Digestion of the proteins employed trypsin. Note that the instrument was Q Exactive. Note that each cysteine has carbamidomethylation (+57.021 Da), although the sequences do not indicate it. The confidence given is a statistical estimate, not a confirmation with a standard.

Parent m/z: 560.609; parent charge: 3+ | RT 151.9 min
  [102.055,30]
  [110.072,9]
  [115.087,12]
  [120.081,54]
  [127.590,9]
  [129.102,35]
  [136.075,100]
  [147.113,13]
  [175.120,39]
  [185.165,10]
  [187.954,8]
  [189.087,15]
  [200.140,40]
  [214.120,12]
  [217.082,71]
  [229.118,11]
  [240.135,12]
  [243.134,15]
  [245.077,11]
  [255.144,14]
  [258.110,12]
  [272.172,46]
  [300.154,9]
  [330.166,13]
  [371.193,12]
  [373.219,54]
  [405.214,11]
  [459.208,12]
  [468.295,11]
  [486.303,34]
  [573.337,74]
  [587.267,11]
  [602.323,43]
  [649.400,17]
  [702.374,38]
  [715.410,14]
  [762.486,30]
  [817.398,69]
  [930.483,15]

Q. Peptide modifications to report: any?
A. None.

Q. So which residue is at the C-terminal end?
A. Arginine (R)

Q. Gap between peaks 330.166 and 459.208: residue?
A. The interval measures 129.042 and matches glutamate (E), residue mass 129.043.

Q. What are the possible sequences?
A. SELEQYLDESLTPR
Confidence: 0.99
Lower-ranked matches: n/a

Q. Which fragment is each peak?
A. 102.06: imm. E; 136.08: imm. Y; 175.12: y1; 189.09: a2; 217.08: b2; 229.12: LD internal; 243.13: EL internal; 245.08: DE internal; 255.14: y2-NH3; 258.11: EQ internal; 272.17: y2; 330.17: b3; 371.19: LEQ internal; 373.22: y3; 405.21: QYL internal; 459.21: b4; 468.30: y4-H2O; 486.30: y4; 573.34: y5; 587.27: b5; 702.37: y6; 817.40: y7; 930.48: y8

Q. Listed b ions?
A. b2, b3, b4 and b5.

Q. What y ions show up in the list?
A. y1, y2, y3, y4, y5, y6, y7 and y8.

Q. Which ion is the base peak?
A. The peak at m/z 136.075 is the ion imm. Y, which here means the immonium ion of tyrosine.